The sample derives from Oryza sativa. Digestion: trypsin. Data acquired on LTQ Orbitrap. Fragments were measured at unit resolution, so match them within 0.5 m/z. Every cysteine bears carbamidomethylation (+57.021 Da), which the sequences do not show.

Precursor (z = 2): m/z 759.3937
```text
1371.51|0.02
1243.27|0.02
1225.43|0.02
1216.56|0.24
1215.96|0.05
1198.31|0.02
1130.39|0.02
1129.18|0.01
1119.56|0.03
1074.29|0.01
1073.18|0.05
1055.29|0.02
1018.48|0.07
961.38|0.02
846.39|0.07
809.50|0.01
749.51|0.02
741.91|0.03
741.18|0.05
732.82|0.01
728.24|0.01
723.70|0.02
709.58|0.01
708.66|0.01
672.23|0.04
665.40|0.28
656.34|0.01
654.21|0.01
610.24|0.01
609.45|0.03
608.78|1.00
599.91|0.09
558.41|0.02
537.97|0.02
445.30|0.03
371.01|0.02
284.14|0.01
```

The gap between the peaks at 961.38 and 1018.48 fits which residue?
Observed 57.10, residue mass 57.02, matched to glycine (G).

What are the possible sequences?
1. TSLPTGDSSNLGLQK (99%)

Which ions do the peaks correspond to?
y4 at 445.30, y12-H2O²⁺ at 599.91, y12²⁺ at 608.78, y13²⁺ at 665.40, b8-H2O at 741.18, y9 at 961.38, y10 at 1018.48, y11 at 1119.56, y12 at 1216.56, b14 at 1371.51

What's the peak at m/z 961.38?
The ion observed at m/z 961.38 is y9. It represents the last 9 residues (DSSNLGLQK), charge 1+.

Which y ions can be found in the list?
y4, y9, y10, y11, y12 and y13.

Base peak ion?
That's y12²⁺ at m/z 608.78, in other words the last 12 residues (PTGDSSNLGLQK), charge 2+.